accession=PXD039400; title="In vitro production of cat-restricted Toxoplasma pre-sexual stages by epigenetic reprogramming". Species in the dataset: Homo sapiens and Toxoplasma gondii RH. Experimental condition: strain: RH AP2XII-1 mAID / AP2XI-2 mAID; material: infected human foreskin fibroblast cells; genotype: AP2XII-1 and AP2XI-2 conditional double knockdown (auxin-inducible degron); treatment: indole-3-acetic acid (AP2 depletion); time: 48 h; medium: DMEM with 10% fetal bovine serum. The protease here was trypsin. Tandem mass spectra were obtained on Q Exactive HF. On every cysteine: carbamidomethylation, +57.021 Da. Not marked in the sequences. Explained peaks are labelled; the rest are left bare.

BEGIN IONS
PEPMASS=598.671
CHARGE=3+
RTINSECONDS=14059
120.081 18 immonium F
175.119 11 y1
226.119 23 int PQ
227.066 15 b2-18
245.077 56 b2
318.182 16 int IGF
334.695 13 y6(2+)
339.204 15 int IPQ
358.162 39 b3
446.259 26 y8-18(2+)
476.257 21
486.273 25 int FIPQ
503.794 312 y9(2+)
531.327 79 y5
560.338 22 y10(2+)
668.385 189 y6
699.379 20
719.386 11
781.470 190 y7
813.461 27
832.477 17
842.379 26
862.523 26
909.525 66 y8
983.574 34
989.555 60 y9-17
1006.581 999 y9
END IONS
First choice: EDLIGFIPQIHGSVLR
Match probability: 99%
Share of listed intensity explained: 92%
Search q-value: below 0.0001
Protein: Putative GCN1 (BN1205_024090, A0A0F7UX84)
Protein positions: 2893-2908
Protein's organism: Toxoplasma gondii
Observed mass: 1792.991 Da
Residues whose order the peaks leave open: E1-D2, I4-F6, G12-L15